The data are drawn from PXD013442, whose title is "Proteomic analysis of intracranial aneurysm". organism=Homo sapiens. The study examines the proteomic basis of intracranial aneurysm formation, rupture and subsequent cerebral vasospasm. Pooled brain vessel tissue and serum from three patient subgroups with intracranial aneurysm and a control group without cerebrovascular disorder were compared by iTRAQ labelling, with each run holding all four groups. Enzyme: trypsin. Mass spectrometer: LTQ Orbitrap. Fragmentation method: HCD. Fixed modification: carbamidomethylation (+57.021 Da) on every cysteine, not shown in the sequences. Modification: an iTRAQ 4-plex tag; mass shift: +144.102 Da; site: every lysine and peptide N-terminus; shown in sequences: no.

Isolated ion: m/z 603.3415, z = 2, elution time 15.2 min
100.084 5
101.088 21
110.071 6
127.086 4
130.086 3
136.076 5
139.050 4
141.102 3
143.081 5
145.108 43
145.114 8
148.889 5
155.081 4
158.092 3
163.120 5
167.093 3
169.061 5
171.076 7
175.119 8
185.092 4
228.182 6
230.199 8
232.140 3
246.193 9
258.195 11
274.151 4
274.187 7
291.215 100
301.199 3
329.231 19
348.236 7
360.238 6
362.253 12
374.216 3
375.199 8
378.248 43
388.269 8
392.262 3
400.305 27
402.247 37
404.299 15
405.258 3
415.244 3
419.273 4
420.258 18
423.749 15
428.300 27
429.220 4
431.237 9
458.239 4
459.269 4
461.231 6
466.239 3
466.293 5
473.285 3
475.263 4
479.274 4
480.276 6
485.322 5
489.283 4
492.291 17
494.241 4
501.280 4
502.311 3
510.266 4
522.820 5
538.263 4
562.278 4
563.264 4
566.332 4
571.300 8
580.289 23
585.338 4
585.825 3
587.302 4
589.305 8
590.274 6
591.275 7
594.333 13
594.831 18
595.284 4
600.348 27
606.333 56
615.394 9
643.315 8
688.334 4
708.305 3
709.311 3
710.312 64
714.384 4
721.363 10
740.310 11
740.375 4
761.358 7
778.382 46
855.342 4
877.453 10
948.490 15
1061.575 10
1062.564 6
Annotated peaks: 145.108 -> intact tag | 230.199 -> a1 | 258.195 -> b1 | 274.187 -> y1-NH3 | 291.215 -> y1 | 329.231 -> b2 | 360.238 -> y2-H2O | 378.248 -> y2 | 400.305 -> a3 | 428.300 -> b3 | 466.239 -> y8-NH3(2+) | 475.263 -> y3-NH3 | 485.322 -> b4 | 492.291 -> y3 | 589.305 -> y4-NH3 | 594.333 -> parent-H2O(2+) | 594.831 -> parent-NH3(2+) | 600.348 -> b5 | 606.333 -> y4 | 721.363 -> y5 | 761.358 -> y6-NH3 | 778.382 -> y6 | 877.453 -> y7 | 948.490 -> y8
ID: LAVGDNNSK (99%)
PTMs: only the fixed ones | Molecular formula: C45[13C]6H88N14[15N]2O17 | Error: +2.4 ppm | Matched intensity: 49% | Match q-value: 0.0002 | Protein's organism: Homo sapiens | Precursor neutral mass: 1204.668 Da